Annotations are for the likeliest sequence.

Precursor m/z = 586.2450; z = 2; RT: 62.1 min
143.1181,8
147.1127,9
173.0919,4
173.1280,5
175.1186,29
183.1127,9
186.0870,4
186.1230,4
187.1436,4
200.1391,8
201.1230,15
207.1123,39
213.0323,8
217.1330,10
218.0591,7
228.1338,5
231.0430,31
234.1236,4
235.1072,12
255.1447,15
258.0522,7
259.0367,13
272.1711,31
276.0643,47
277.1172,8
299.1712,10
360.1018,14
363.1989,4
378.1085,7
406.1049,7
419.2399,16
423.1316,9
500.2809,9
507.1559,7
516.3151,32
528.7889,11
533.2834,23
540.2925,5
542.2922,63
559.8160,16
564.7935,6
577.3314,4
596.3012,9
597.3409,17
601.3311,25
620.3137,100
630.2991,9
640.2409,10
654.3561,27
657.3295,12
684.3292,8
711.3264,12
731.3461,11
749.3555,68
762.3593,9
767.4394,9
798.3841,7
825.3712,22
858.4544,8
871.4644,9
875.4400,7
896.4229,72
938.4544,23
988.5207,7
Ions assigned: [(620.3137, "y5"), (896.4229, "y7"), (749.3555, "y6"), (276.0643, "b2"), (272.1711, "y2"), (175.1186, "y1"), (533.2834, "y4"), (419.2399, "y3"), (255.1447, "y2-NH3"), (259.0367, "b2-NH3"), (731.3461, "y6-H2O"), (423.1316, "b3"), (277.1172, "internal FE"), (406.1049, "b3-NH3"), (258.0522, "b2-H2O")]
Leading candidate: C[+57.0215]N[+0.9840]FESNFPR
Assignment confidence: almost certain
Not ruled out: nothing close
Modifications: carbamidomethylation on C1 and deamidation on N2; Formula: C50H70N14O17S; Calculated monoisotopic mass: 1170.4764 Da; Share of listed intensity explained: 43%; Measured neutral mass: 1170.475 Da

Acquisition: The specimen is from Homo sapiens. Recorded for this sample: strain: NB4; material: cells; medium: RPMI-1640; method: label-free nanoLC-MS/MS, Q Exactive, Top10 HCD. The proteins were cleaved with trypsin. Peptide fragmentation: HCD.